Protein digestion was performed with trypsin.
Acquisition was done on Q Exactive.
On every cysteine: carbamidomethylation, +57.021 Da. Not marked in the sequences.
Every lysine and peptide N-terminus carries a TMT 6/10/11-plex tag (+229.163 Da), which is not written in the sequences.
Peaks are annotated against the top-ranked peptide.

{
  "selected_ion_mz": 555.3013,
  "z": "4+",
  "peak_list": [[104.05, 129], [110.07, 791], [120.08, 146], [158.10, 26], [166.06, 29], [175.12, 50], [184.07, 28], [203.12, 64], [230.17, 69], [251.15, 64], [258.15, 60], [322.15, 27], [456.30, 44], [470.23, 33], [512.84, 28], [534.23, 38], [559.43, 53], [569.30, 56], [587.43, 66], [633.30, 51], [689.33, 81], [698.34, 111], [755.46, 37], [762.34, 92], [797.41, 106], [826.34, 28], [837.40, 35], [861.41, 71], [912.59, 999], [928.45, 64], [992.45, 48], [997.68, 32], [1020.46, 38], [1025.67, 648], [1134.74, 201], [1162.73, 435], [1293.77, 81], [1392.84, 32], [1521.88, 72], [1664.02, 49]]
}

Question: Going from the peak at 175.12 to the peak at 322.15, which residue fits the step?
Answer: Difference 147.03, in line with methionine (M) with oxidation (residue mass 147.04).

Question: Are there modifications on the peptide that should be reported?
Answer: Yes, this peptide carries oxidation on M11 and oxidation on M13.

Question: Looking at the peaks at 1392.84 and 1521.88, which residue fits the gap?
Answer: A difference of 129.04 is observed; it matches glutamate (E), residue mass 129.04.

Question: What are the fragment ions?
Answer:
mz,ion
175.12,y1
322.15,y2
826.34,y6
587.43,b1
912.59,b4
1025.67,b5
1162.73,b6
1293.77,b7
1392.84,b8
1521.88,b9
258.15,y2-CH4SO
534.23,y4-CH4SO
633.30,y5-CH4SO
762.34,y6-CH4SO
861.41,y7-CH4SO
992.45,y8-CH4SO
559.43,a1
997.68,a5
1134.74,a6
251.15,int. LH
104.05,Imm-M
110.07,Imm-H
230.17,whole tag

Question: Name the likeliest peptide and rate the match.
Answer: KPIDLHMVEVM(ox)EM(ox)R
Est. probability: 99%
Competing matches: none found

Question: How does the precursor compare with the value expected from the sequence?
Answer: From the calculated m/z, 555.3004, an error of +1.6 ppm follows.

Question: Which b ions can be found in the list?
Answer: b1, b4, b5, b6, b7, b8 and b9.

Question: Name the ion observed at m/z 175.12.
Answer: The m/z 175.12 peak is y1, meaning the last residue (R), charge 1+.